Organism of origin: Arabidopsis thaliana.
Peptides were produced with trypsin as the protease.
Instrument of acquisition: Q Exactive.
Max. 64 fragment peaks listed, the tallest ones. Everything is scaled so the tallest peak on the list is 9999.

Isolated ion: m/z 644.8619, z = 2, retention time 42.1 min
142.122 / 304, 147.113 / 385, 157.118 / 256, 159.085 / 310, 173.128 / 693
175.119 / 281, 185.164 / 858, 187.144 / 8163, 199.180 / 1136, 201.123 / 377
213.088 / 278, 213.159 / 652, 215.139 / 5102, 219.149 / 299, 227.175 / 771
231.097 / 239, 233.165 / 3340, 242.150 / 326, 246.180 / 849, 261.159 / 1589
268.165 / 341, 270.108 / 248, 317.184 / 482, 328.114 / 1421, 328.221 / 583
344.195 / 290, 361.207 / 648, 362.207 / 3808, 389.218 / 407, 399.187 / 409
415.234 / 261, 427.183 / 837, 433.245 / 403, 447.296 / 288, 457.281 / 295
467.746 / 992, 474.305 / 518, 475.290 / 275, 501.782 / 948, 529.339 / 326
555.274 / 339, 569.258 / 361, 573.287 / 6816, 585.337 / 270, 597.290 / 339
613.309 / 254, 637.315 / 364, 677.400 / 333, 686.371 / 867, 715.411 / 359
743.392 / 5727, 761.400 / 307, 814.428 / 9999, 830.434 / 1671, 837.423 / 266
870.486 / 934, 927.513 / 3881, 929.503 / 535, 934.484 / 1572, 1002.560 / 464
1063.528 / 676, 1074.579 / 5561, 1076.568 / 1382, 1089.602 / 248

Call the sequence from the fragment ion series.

Precursor m/z = 644.8619, charge = 2+, neutral mass = 1287.709 Da.

The y series is read from the C-terminus and starts from water plus a proton (19.018):
y1 147.113: +128.095 = K
y2 246.180: +99.067 = V
y3 361.207: +115.027 = D
y5 573.287: +212.080 = a gap that may be D + P (this step gives no order)
y6 686.371: +113.084 = L/I
y7 743.392: +57.021 = G
y8 814.428: +71.036 = A
y9 927.513: +113.085 = L/I
y10 1074.579: +147.066 = F
Gap from the last y ion to MH+: 214.14 = a gap that may be L/I + T (this step gives no order)

b ions read from the N-terminal end; the starting point is a proton (1.007):
b2 215.139: +214.132 = a gap that may be L/I + T (this step gives no order)
b3 362.207: +147.068 = F
b4 475.290: +113.083 = L/I

Partial sequence: <gap 214.132>FLAGL<gap 212.080>DVK. Leu and Ile weigh the same, so both are written L.

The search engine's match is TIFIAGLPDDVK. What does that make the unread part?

TI weighs 214.132, for the gap of 214.132.
PD weighs 212.080, for the gap of 212.080.
The peptide's calculated mass is 1287.707 Da.

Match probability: 0.99
Peaks accounted for: 147.113 [y1 +K], 246.180 [y2 +V], 361.207 [y3 +D], 573.287 [y5 +PD], 686.371 [y6 +L], 743.392 [y7 +G], 814.428 [y8 +A], 927.513 [y9 +I], 1074.579 [y10 +F], 215.139 [b2 +TI], 362.207 [b3 +F], 475.290 [b4 +I], 555.274 [y5-H2O], 344.195 [b3-H2O], 457.281 [b4-H2O], 585.337 [b6-H2O], 187.144 [a2], 447.296 [a4], 213.088 [PD internal], 233.165 [IF-CO internal], 242.150 [IAG internal], 261.159 [IF internal], 268.165 [GLP internal], 328.114 [PDD internal], 389.218 [FIAG internal], 427.183 [PDDV internal]